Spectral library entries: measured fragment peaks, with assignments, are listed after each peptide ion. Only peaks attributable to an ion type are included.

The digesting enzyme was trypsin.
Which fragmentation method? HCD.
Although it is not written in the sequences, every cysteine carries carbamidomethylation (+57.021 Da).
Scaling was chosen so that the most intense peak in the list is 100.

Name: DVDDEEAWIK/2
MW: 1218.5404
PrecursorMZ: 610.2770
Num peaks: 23
129.102 11 y(1)-H2O+
130.086 5 y(1)-NH3+
147.113 11 y(1)+
159.092 3 imm(W)
187.108 100 a(2)+
215.102 18 b(2)+
217.082 2 int(DE-CO)
231.060 3 int(DD)
245.076 2 int(DE)
260.197 7 y(2)+
272.174 12 int(WI-CO)
300.169 3 int(WI)
330.128 4 b(3)+
360.104 3 int(DDE)
445.158 4 b(4)+
446.276 7 y(3)+
489.146 2 int(DDEE)
517.315 7 y(4)+
646.356 6 y(5)+
775.398 8 y(6)+
890.424 10 y(7)+
987.442 2 y(8)-H2O+
1005.451 44 y(8)+
ID confidence: 0.99

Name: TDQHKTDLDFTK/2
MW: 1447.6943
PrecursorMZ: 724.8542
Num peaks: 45
120.081 26 imm(F)
129.102 92 y(1)-H2O+
130.086 31 y(1)-NH3+
147.113 65 y(1)+
189.087 11 a(2)+
217.080 17 b(2)+
230.150 22 y(2)-H2O+
248.160 68 y(2)+
266.160 21 int(HK)
345.139 13 b(3)+
395.228 67 y(3)+
454.203 40 a(4)+
482.196 34 b(4)+
510.255 20 y(4)+
527.744 14 b(9)++
552.788 42 y(9)++
592.276 16 b(5)-H2O+
593.268 10 b(5)-NH3+
601.280 11 b(10)++
607.810 57 y(10)-H2O++
608.306 89 y(10)-NH3++
610.292 40 b(5)+
616.816 31 y(10)++
623.341 43 y(5)+
651.799 10 b(11)++
674.327 20 y(11)++
693.324 10 b(6)-H2O+
715.851 59 precursor-H2O++
720.352 8 y(6)-H2O+
738.364 16 y(6)+
821.400 22 y(7)-H2O+
826.365 34 b(7)+
839.412 100 y(7)+
939.453 16 b(8)+
949.498 9 y(8)-H2O+
967.507 90 y(8)+
1036.464 13 b(9)-H2O+
1054.481 48 b(9)+
1086.555 8 y(9)-H2O+
1104.565 51 y(9)+
1173.547 8 a(10)+
1183.526 5 b(10)-H2O+
1201.542 28 b(10)+
1284.588 9 b(11)-H2O+
1302.588 16 b(11)+
ID confidence: 0.99

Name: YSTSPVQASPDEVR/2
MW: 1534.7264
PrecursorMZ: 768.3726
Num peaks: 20
136.076 59 imm(Y)
169.133 13 int(PV-CO)
175.119 32 y(1)+
197.129 15 int(PV)
200.139 10 int(VQ-CO)
217.082 11 int(DE-CO)
228.134 19 int(VQ)
245.077 12 int(DE)
251.102 13 b(2)+
274.187 11 y(2)+
325.187 15 int(PVQ)
334.139 17 b(3)-H2O+
421.171 19 b(4)-H2O+
549.285 37 y(10)++
615.310 26 y(5)+
702.341 36 y(6)+
759.368 20 precursor-H2O++
773.379 44 y(7)+
901.436 44 y(8)+
1097.553 100 y(10)+
ID confidence: 0.99